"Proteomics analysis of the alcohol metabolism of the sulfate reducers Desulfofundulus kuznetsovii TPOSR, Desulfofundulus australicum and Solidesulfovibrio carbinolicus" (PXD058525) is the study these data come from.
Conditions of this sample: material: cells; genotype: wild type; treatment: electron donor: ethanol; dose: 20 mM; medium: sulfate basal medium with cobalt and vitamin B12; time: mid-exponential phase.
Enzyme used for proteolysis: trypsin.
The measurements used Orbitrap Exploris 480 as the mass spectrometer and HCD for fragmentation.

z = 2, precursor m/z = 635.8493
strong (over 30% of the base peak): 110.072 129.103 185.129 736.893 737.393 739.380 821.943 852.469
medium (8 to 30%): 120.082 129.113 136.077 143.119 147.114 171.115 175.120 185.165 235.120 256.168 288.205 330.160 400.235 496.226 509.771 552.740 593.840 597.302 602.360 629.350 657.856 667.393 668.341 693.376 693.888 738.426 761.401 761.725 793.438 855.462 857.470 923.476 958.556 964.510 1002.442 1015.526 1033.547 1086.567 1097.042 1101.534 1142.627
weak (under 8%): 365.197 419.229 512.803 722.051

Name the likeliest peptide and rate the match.
LAAYLAAGTYTR (99%)

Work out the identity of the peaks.
- y7, 739.380
- y8, 852.469
- b2, 185.129
- y6, 668.341
- b3, 256.168
- y1, 175.120
- immonium Y, 136.077
- y5, 597.302
- y9, 1015.526
- y10, 1086.567
- immonium R, 129.113
- b4, 419.229